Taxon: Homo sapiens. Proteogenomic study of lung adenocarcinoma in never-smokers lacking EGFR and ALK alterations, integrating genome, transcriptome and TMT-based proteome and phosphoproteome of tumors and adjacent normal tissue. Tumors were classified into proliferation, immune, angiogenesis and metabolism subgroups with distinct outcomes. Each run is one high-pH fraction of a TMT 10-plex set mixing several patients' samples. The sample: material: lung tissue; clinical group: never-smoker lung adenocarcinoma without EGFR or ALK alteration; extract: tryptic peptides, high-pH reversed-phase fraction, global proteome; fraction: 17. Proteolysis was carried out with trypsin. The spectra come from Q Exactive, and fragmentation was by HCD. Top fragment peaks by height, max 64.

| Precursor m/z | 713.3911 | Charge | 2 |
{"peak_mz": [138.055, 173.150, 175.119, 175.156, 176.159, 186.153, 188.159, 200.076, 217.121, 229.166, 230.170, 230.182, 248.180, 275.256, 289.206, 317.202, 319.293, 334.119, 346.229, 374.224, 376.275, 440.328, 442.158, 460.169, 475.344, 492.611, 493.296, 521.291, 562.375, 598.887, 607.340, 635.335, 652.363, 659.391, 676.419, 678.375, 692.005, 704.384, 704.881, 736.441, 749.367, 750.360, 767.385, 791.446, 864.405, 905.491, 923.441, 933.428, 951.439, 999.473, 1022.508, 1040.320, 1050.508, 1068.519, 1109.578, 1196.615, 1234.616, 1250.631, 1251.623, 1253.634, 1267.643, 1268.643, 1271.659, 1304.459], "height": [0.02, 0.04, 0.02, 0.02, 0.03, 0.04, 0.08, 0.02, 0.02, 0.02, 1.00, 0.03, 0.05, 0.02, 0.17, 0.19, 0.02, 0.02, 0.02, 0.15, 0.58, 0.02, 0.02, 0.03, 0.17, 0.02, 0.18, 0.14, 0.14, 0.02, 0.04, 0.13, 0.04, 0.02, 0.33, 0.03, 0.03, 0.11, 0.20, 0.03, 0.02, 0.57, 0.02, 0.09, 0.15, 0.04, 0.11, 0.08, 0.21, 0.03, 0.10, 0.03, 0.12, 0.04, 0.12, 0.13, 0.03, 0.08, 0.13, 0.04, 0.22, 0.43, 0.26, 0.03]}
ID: [TMT6plex]-SGFNDNSVK[TMT6plex] (prob. 99%)
Chemical formula: C56[13C]8H102N14[15N]2O20; Precursor mass error: +0.8 ppm; Bond coverage: 8 of 8; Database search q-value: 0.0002; Protein match: 5'-3' exoribonuclease 1 (XRN1, Q8IZH2); Residues whose order the peaks leave open: none
Peak identities:
376.275	y1
475.344	y2
562.375	y3
676.419	y4
791.446	y5
905.491	y6
1109.578	y8
317.202	b1
374.224	b2
521.291	b3
635.335	b4
750.360	b5
864.405	b6
951.439	b7
1050.508	b8
659.391	y4-NH3
933.428	b7-H2O
289.206	a1
346.229	a2
493.296	a3
607.340	a4
923.441	a7
1022.508	a8
704.384	p-H2O++
704.881	p-NH3++
230.170	cleaved tag